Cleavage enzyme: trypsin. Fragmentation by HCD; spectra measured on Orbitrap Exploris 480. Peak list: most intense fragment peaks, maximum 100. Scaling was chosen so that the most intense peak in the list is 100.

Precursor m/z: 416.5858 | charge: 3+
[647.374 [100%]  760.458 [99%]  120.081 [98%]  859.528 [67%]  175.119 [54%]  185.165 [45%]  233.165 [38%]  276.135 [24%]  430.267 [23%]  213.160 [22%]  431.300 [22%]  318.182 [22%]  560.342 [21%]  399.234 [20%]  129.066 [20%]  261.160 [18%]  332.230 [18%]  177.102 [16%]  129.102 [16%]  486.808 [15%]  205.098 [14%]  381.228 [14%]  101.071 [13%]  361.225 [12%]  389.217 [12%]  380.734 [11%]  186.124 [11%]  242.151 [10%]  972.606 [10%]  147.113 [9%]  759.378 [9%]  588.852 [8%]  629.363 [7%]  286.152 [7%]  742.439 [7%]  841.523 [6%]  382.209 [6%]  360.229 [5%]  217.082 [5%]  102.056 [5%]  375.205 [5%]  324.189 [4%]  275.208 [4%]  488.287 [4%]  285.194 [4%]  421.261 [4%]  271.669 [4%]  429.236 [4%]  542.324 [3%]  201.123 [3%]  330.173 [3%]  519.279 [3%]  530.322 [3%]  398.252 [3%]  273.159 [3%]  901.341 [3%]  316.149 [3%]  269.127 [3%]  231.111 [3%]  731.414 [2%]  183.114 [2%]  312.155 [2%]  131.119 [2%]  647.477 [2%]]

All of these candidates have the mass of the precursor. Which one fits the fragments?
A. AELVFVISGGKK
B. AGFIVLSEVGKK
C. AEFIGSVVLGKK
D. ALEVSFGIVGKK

B; AGFIVLSEVGKK. Totals of matched b and y ions: 4 for A, 18 for B, 4 for C and 5 for D.

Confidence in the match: high, 99%
Assignments: 101.071 a2; 102.056 imm(E); 120.081 imm(F); 129.066 b2; 129.102 y1-H2O; 147.113 y1; 177.102 int(GF-CO); 183.114 int(LS-H2O); 185.165 int(IV-CO); 186.124 int(GK); 201.123 int(LS); 205.098 int(GF); 213.160 int(IV); 217.082 int(SE); 233.165 int(FI-CO); 261.160 int(FI); 271.669 y5-H2O(2+); 275.208 y2; 276.135 b3; 285.194 int(VGK); 316.149 int(SEV); 318.182 int(GFI); 324.189 y6(2+); 332.230 y3; 360.229 int(FIV); 361.225 a4; 380.734 y7(2+); 389.217 b4; 421.261 y8-H2O(2+); 429.236 int(VLSE); 430.267 y8(2+); 431.300 y4; 486.808 y9(2+); 488.287 b5; 560.342 y5; 588.852 y11(2+); 629.363 y6-H2O; 647.374 y6; 742.439 y7-H2O; 760.458 y7; 841.523 y8-H2O; 859.528 y8; 972.606 y9